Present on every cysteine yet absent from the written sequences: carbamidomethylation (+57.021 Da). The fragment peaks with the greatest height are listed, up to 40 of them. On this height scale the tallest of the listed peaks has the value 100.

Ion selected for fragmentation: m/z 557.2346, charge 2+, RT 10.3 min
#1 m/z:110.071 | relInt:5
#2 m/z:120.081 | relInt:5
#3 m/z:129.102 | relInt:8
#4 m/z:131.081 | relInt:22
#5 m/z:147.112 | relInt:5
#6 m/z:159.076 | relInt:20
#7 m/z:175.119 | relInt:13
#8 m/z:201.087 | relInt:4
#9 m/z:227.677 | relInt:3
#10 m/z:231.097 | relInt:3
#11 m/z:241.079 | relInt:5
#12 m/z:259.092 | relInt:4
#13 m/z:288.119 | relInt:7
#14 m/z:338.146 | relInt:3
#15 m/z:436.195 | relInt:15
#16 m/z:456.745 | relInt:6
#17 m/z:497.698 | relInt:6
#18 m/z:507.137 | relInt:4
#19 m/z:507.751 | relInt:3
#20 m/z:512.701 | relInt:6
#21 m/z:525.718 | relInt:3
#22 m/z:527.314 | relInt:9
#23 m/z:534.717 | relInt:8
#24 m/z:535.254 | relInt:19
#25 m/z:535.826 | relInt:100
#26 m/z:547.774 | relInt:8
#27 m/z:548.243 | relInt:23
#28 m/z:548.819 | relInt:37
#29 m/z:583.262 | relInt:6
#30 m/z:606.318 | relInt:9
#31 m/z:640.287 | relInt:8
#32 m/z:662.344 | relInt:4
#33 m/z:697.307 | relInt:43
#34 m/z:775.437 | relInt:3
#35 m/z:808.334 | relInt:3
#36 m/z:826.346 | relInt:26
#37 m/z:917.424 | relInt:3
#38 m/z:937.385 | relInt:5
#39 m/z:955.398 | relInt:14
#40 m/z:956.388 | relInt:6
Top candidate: SAEEGGFTCR (confidence 99%)
Mods: only the fixed ones; Formula: C44H68N14O18S; Monoisotopic mass: 1112.4557 Da; Precursor mass error: -0.9 ppm; Share of listed intensity explained: 39%; Backbone bonds with an ion: 7 of 9; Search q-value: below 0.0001; Source protein: Sialic acid-binding Ig-like lectin 5 (SIGLEC5, O15389)
Ions assigned: imm(F) (120.081) | a2+ (131.081) | b2+ (159.076) | y1+ (175.119) | b3+ (288.119) | y3+ (436.195) | y4+ (583.262) | y5+ (640.287) | y6+ (697.307) | y7-H2O+ (808.334) | y7+ (826.346) | y8-H2O+ (937.385) | y8+ (955.398)

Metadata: The specimen is from Homo sapiens. Proteolytic enzyme: trypsin. Tandem mass spectra were obtained on Orbitrap Exploris 480 by means of HCD fragmentation.